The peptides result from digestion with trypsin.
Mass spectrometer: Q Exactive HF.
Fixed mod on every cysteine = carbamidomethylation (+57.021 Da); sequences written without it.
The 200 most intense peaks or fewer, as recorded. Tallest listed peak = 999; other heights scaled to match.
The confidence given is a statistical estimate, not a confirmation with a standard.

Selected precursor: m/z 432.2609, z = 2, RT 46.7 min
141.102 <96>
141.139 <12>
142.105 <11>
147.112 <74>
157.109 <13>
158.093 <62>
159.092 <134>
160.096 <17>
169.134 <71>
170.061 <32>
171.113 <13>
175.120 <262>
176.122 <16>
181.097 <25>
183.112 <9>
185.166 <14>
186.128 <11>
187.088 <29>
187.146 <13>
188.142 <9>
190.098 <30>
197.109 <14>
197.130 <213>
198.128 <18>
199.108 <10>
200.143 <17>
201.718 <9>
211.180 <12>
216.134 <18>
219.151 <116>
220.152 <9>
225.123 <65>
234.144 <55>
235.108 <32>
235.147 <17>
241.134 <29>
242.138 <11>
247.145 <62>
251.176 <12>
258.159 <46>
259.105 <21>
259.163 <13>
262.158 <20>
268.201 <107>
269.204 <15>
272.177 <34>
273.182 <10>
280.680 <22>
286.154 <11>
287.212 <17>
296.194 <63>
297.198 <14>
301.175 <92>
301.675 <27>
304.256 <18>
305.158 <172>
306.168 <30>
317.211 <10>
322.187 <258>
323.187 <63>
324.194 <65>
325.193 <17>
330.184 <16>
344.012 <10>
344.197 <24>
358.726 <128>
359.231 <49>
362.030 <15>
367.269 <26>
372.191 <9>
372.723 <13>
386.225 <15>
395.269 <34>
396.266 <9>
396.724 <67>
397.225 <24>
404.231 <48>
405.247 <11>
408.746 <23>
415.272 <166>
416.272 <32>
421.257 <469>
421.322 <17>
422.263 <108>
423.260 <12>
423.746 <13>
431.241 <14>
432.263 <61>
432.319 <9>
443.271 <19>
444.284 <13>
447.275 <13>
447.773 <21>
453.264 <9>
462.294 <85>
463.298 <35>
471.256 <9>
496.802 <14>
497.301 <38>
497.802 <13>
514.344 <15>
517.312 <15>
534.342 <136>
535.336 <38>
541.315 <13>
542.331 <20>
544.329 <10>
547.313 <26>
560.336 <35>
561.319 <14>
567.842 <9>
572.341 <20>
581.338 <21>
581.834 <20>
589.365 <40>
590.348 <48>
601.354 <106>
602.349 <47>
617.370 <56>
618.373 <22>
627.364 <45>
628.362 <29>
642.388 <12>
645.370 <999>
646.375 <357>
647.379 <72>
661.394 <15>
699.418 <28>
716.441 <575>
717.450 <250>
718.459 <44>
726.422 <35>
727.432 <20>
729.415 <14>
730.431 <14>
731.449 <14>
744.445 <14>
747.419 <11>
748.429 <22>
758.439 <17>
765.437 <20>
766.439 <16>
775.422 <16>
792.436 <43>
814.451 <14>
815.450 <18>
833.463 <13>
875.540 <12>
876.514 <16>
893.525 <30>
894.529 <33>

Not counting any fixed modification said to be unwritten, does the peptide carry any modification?
Yes, the peptide has dehydration on T3.

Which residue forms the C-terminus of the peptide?
Arginine, R.

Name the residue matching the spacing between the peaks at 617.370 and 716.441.
For a gap of 99.071, the match is valine (V), with residue mass 99.068.

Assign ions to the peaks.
[(175.120, "y1"), (322.187, "y2"), (421.257, "y3"), (534.342, "y4"), (617.370, "y5"), (716.441, "y6"), (358.726, "y6^2"), (247.145, "b2"), (330.184, "b3"), (443.271, "b4"), (542.331, "b5"), (157.109, "y1-H2O"), (158.093, "y1-NH3"), (305.158, "y2-NH3"), (404.231, "y3-NH3"), (517.312, "y4-NH3"), (699.418, "y6-NH3"), (219.151, "a2"), (415.272, "a4"), (514.344, "a5"), (423.260, "precursor-H2O^2"), (423.746, "precursor-NH3^2"), (432.263, "precursor^2"), (395.269, "int(VT[-18.0106]LV)"), (176.122, "y1 M+1"), (220.152, "a2 M+1"), (323.187, "y2 M+1"), (359.231, "y6^2 M+1"), (416.272, "a4 M+1"), (422.263, "y3 M+1"), (618.373, "y5 M+1"), (717.450, "y6 M+1"), (718.459, "y6 M+2")]

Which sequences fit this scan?
- FVT[-18.0106]LVFR, probability 90%